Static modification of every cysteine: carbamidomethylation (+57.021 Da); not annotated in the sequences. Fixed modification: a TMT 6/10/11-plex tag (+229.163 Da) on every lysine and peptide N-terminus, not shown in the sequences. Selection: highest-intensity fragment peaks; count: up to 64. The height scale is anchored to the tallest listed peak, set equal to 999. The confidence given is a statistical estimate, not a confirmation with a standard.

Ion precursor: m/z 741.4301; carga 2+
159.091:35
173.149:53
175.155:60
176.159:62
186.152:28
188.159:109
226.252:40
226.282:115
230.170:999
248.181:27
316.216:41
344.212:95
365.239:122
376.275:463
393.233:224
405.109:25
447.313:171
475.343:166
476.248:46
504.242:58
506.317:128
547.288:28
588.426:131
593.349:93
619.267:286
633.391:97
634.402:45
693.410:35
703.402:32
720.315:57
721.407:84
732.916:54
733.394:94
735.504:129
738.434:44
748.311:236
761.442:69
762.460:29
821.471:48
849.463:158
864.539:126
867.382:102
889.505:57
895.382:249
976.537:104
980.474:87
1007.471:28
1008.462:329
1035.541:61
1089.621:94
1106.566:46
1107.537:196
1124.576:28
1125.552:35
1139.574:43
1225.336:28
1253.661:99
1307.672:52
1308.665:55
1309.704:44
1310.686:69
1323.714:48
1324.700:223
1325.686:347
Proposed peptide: YLSQQWAK, very strong, 99%
Modified residues: only the fixed ones; Precursor error: +0.8 ppm; Cleavages seen: 7 of 7; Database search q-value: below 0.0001; Taxon: Homo sapiens; Neutral mass: 1480.846 Da
Ions assigned: 159.091 = immonium W, 230.170 = intact tag, 365.239 = a1, 376.275 = y1, 393.233 = b1, 447.313 = y2, 506.317 = b2, 593.349 = b3, 633.391 = y3, 693.410 = a4, 703.402 = b4-H2O, 721.407 = b4, 732.916 = precursor-NH3++, 761.442 = y4, 821.471 = a5, 849.463 = b5, 889.505 = y5, 976.537 = y6, 1035.541 = b6, 1089.621 = y7

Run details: Origin (species): Homo sapiens. Experimental condition: strain: SaOS-2; material: osteosarcoma cells; tmt mix: MST4 overexpression and empty vector control, three replicates each. The proteins were cleaved with trypsin. For these measurements the instrument was Orbitrap Fusion and fragmentation was done by HCD.